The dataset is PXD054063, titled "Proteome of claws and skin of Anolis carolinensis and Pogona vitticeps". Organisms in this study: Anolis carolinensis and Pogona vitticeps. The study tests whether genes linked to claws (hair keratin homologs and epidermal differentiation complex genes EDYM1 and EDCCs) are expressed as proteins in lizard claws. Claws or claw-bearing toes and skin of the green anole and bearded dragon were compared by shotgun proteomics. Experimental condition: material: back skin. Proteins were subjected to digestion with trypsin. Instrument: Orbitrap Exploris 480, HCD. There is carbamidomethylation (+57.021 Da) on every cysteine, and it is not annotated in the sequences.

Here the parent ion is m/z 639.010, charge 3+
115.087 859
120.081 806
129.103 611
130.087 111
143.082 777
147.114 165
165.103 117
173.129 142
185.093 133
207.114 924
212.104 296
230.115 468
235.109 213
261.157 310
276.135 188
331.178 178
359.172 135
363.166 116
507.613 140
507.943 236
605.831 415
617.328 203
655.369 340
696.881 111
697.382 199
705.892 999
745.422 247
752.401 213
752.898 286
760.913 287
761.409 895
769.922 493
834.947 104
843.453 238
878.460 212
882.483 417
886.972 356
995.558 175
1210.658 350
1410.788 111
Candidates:
- AASFQTVSQLHKENLNK, near certain, 99%
Molecular formula: C83H135N25O27
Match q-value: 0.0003
Annotation:
115.087 859 a2
120.081 806 immonium F
129.103 611 y1-H2O
130.087 111 y1-NH3
143.082 777 b2
147.114 165 y1
165.103 117 unknown
173.129 142 unknown
185.093 133 unknown
207.114 924 internal SF-CO
212.104 296 b3-H2O
230.115 468 b3
235.109 213 internal SF
261.157 310 y2
276.135 188 internal FQ
331.178 178 unknown
359.172 135 b4-H2O
363.166 116 internal SFQ
507.613 140 unknown
507.943 236 unknown
605.831 415 y10++
617.328 203 y5
655.369 340 y11++
696.881 111 y12-H2O++
697.382 199 y12-NH3++
705.892 999 y12++
745.422 247 y6
752.401 213 unknown
752.898 286 unknown
760.913 287 y13-H2O++
761.409 895 y13-NH3++
769.922 493 y13++
834.947 104 y14-NH3++
843.453 238 y14++
878.460 212 y15-NH3++
882.483 417 y7
886.972 356 y15++
995.558 175 unknown
1210.658 350 y10
1410.788 111 y12